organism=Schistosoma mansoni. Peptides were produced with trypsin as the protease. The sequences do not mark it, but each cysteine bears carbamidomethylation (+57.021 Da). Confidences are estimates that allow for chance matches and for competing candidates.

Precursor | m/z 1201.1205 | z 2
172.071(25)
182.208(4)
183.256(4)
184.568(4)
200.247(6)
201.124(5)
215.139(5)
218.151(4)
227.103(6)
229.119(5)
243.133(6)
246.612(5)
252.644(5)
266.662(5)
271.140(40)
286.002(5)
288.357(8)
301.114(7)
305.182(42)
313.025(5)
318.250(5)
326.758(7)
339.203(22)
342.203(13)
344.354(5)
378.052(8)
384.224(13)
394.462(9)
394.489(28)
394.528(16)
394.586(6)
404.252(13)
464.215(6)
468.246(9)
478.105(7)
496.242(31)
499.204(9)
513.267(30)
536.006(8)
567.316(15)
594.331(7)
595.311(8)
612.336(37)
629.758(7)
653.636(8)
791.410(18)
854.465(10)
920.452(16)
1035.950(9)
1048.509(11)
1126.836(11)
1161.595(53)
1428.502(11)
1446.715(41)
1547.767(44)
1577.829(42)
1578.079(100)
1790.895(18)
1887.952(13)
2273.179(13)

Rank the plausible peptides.
GNVLEVLETGDILQECQVVSAK [confident]

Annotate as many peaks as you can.
y2 at 218.15, y3 at 305.18, y4 at 404.25, y7 at 791.41, y8 at 920.45, y9 at 1048.51, y10 at 1161.60, y13 at 1446.72, y14 at 1547.77, b2 at 172.07, b3 at 271.14, b4 at 384.22, b5 at 513.27, b6 at 612.34, b8 at 854.47, y2-NH3 at 201.12, b5-NH3 at 496.24, b6-H2O at 594.33, b6-NH3 at 595.31, internal LE-CO at 215.14, internal EV at 229.12, internal LE at 243.13, internal VLE at 342.20